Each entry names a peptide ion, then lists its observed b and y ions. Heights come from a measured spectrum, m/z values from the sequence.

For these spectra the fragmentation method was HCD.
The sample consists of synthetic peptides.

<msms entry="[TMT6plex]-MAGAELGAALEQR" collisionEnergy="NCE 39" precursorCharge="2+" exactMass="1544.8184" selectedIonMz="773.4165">
<productMz>175.1190 303.1775 361.2107 432.2478 489.2693 545.3042 560.3064 616.3413 687.3784 689.3490 744.3999 802.4330 857.4839 859.4545 930.4916 986.5266 1001.5287 1057.5636 1114.5851 1185.6222 1243.6554 1371.7140</productMz>
<abundance>510 1000 680 300 260 60 250 80 60 690 220 200 310 360 350 110 390 80 400 450 110 100</abundance>
<ann>"y(1)" "y(2)" "b(1)" "b(2)" "b(3)" "y(4)" "b(4)" "y(5)" "y(6)" "b(5)" "y(7)" "b(6)" "y(8)" "b(7)" "b(8)" "y(9)" "b(9)" "y(10)" "y(11)" "y(12)" "b(11)" "b(12)"</ann>
</msms>

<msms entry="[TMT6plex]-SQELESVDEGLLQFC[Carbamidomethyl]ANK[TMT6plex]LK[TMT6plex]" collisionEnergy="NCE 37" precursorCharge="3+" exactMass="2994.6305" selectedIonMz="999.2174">
<productMz>317.2022 376.2757 423.8125 445.2608 480.8340 489.3598 516.3525 574.3034 596.3679 669.9020 687.3875 733.9313 790.4734 816.4301 846.6177 847.0154 875.5261 903.4621 940.0474 960.6606 997.5609 1002.5305 1031.6978 1090.6111 1117.5575 1155.1324 1191.7284 1211.6744 1246.6001 1254.1462 1303.6215 1310.6882 1338.7968 1416.7056 1466.8553 1529.7897 1579.9395</productMz>
<abundance>340 1000 70 300 190 440 170 830 260 410 630 390 380 1000 160 120 220 590 310 230 130 370 280 90 580 30 330 60 180 80 430 80 340 260 160 70 90</abundance>
<ann>"b(1)" "y(1)" "y(3)(2+)" "b(2)" "y(4)(2+)" "y(2)" "y(5)(2+)" "b(3)" "y(6)(2+)" "y(7)(2+)" "b(4)" "y(8)(2+)" "y(9)(2+)" "b(5)" "y(3)" "y(10)(2+)" "y(11)(2+)" "b(6)" "y(12)(2+)" "y(4)" "y(13)(2+)" "b(7)" "y(5)" "y(15)(2+)" "b(8)" "y(16)(2+)" "y(6)" "y(17)(2+)" "b(9)" "b(18)(2+)" "b(10)" "b(19)(2+)" "y(7)" "b(11)" "y(8)" "b(12)" "y(9)"</ann>
</msms>

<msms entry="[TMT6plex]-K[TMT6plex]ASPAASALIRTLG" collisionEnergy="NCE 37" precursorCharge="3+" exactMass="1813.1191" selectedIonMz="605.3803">
<productMz>189.1234 290.1711 294.2177 329.7362 373.2523 421.7787 446.2722 457.2972 492.8158 535.3218 536.3318 559.3562 571.8503 587.4281 628.3923 658.4652 672.4403 684.9344 743.4774 745.4973 813.5088 830.5094 901.5466 913.5871 972.5837 984.6243 1069.6365 1071.6562 1142.6934 1156.6685 1227.7056</productMz>
<abundance>50 30 270 360 1000 40 100 510 320 30 430 110 730 90 410 70 110 80 120 80 10 630 210 20 130 20 310 50 20 70 80</abundance>
<ann>"y(2)" "y(3)" "b(1)(2+)" "b(2)(2+)" "b(3)(2+)" "b(4)(2+)" "y(4)" "b(5)(2+)" "b(6)(2+)" "y(11)(2+)" "b(7)(2+)" "y(5)" "b(8)(2+)" "b(1)" "b(9)(2+)" "b(2)" "y(6)" "b(10)(2+)" "y(7)" "b(3)" "b(12)(2+)" "y(8)" "y(9)" "b(5)" "y(10)" "b(6)" "y(11)" "b(7)" "b(8)" "y(12)" "y(13)"</ann>
</msms>

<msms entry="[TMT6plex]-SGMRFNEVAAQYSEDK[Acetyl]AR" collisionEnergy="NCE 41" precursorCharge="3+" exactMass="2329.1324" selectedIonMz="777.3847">
<productMz>175.1190 246.1561 317.2022 331.1863 374.2237 404.7205 416.2616 461.7419 505.2642 526.2632 531.2885 575.7975 611.3160 646.8346 660.3311 710.8639 747.3632 792.3955 835.9116 910.4265 922.4766 957.9463 1038.4851 1051.5193 1078.5176 1109.5222 1150.5876 1180.5593 1221.6248 1279.6277 1292.6619 1408.6703 1522.7133 1670.8158</productMz>
<abundance>860 150 130 140 130 20 1000 90 210 400 250 200 220 140 80 160 210 90 10 180 20 30 60 70 20 100 20 120 30 40 40 10 10 10</abundance>
<ann>"y(1)" "y(2)" "b(1)" "b(4)(2+)" "b(2)" "b(5)(2+)" "y(3)" "b(6)(2+)" "b(3)" "b(7)(2+)" "y(4)" "b(8)(2+)" "b(9)(2+)" "b(10)(2+)" "y(5)" "b(11)(2+)" "y(6)" "b(12)(2+)" "b(13)(2+)" "y(7)" "b(6)" "b(15)(2+)" "y(8)" "b(7)" "b(17)(2+)" "y(9)" "b(8)" "y(10)" "b(9)" "y(11)" "b(10)" "y(12)" "y(13)" "b(13)"</ann>
</msms>

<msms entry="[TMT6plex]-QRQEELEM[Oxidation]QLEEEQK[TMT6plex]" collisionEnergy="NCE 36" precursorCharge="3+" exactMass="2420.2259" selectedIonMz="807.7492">
<productMz>257.6686 317.1921 321.6979 358.2288 376.2757 386.2192 450.7405 504.3343 507.2825 514.3299 571.8038 633.3769 642.3885 645.3215 709.3508 762.4195 765.8928 771.4311 830.4141 891.4621 894.9354 900.4736 959.4567 1004.5461 1013.5577 1032.5095 1132.6047 1142.6003 1279.6401 1417.6943</productMz>
<abundance>50 12 62 62 775 125 387 688 225 62 825 575 25 275 538 812 162 600 175 1000 100 175 75 438 125 50 325 375 38 50</abundance>
<ann>"b(2)(2+)" "y(3)(2+)" "b(3)(2+)" "b(1)" "y(1)" "b(4)(2+)" "b(5)(2+)" "y(2)" "b(6)(2+)" "b(2)" "b(7)(2+)" "y(3)" "b(3)" "b(8)(2+)" "b(9)(2+)" "y(4)" "b(10)(2+)" "b(4)" "b(11)(2+)" "y(5)" "b(12)(2+)" "b(5)" "b(13)(2+)" "y(6)" "b(6)" "y(14)(2+)" "y(7)" "b(7)" "y(8)" "b(9)"</ann>
</msms>

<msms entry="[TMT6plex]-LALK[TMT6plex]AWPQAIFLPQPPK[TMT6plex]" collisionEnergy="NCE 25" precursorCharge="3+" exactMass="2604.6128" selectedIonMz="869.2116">
<productMz>285.6943 398.2499 454.7920 570.3813 571.3785 683.9342 719.4528 732.9424 775.9948 795.4926 849.5290 906.0710 908.5767 1018.6267 1055.6451 1141.7498 1811.1348</productMz>
<abundance>34 172 34 379 207 34 138 34 276 621 448 1000 69 172 69 69 69</abundance>
<ann>"y(3)(2+)" "y(5)(2+)" "y(6)(2+)" "y(3)" "b(6)(2+)" "b(8)(2+)" "b(9)(2+)" "y(11)(2+)" "b(10)(2+)" "y(5)" "b(11)(2+)" "b(12)(2+)" "y(6)" "b(14)(2+)" "y(7)" "b(6)" "b(12)"</ann>
</msms>

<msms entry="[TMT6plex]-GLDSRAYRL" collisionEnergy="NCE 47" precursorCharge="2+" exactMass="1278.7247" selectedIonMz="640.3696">
<productMz>132.1019 287.1917 288.2030 379.7216 383.2219 400.2757 415.2401 451.2664 496.7718 515.3027 522.3035 574.8223 602.3347 758.4358 765.4366</productMz>
<abundance>50 350 100 130 90 270 20 60 70 1000 140 130 180 20 110</abundance>
<ann>"y(1)" "b(1)" "y(2)" "b(5)(2+)" "y(6)(2+)" "b(2)" "b(6)(2+)" "y(3)" "b(7)(2+)" "b(3)" "y(4)" "b(8)(2+)" "b(4)" "b(5)" "y(6)"</ann>
</msms>

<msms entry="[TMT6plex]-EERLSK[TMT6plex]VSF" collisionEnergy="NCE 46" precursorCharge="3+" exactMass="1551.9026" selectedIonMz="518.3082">
<productMz>166.0863 253.1183 322.6819 359.2128 379.2239 422.7399 455.2840 488.2554 533.3345 597.8558 644.3565 709.4446 796.4766 844.4726 909.5607</productMz>
<abundance>754 410 377 1000 66 131 33 935 82 197 115 164 279 787 164</abundance>
<ann>"y(1)" "y(2)" "b(3)(2+)" "b(1)" "b(4)(2+)" "b(5)(2+)" "y(6)(2+)" "b(2)" "y(7)(2+)" "y(8)(2+)" "b(3)" "y(4)" "y(5)" "b(5)" "y(6)"</ann>
</msms>

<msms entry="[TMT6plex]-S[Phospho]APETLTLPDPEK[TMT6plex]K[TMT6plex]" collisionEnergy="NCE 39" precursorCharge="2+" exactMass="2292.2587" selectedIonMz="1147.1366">
<productMz>376.2757 397.1686 468.2057 694.3010 733.5336 800.4897 862.5762 908.4328 959.6290 1074.6559 1171.7087 1284.7927 1385.8405 1826.0675</productMz>
<abundance>110 160 50 30 140 20 20 10 1000 20 210 50 40 20</abundance>
<ann>"y(1)" "b(1)" "b(2)" "b(4)" "y(2)" "y(10)(2+)" "y(3)" "b(6)" "y(4)" "y(5)" "y(6)" "y(7)" "y(8)" "y(12)"</ann>
</msms>

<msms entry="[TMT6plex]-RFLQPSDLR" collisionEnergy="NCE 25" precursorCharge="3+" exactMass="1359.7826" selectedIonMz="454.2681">
<productMz>175.1190 288.2030 294.1610 387.7448 537.3007 587.3148 593.8427</productMz>
<abundance>30 520 10 30 1000 40 20</abundance>
<ann>"y(1)" "y(2)" "y(5)(2+)" "b(4)(2+)" "b(7)(2+)" "y(5)" "b(8)(2+)"</ann>
</msms>

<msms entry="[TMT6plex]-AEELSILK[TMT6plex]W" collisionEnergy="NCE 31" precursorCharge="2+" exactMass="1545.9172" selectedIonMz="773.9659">
<productMz>301.2073 430.2499 559.2925 562.3550 671.9210 675.4391 759.4086 788.5232 872.4927 875.5552 985.5767 988.6393 1117.6819 1246.7245</productMz>
<abundance>160 190 300 270 1000 250 260 100 210 200 180 140 100 110</abundance>
<ann>"b(1)" "b(2)" "b(3)" "y(2)" "b(8)(2+)" "y(3)" "b(5)" "y(4)" "b(6)" "y(5)" "b(7)" "y(6)" "y(7)" "y(8)"</ann>
</msms>

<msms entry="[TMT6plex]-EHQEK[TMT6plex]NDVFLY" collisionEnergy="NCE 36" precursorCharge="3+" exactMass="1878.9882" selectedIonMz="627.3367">
<productMz>182.0812 248.6395 295.1652 312.6688 359.2128 377.1901 442.2336 496.2717 555.8190 612.8405 624.3303 670.3539 719.8882 793.4224</productMz>
<abundance>90 20 50 70 70 50 30 170 40 40 20 1000 290 150</abundance>
<ann>"y(1)" "b(2)(2+)" "y(2)" "b(3)(2+)" "b(1)" "b(4)(2+)" "y(3)" "b(2)" "b(5)(2+)" "b(6)(2+)" "b(3)" "b(7)(2+)" "b(8)(2+)" "b(9)(2+)"</ann>
</msms>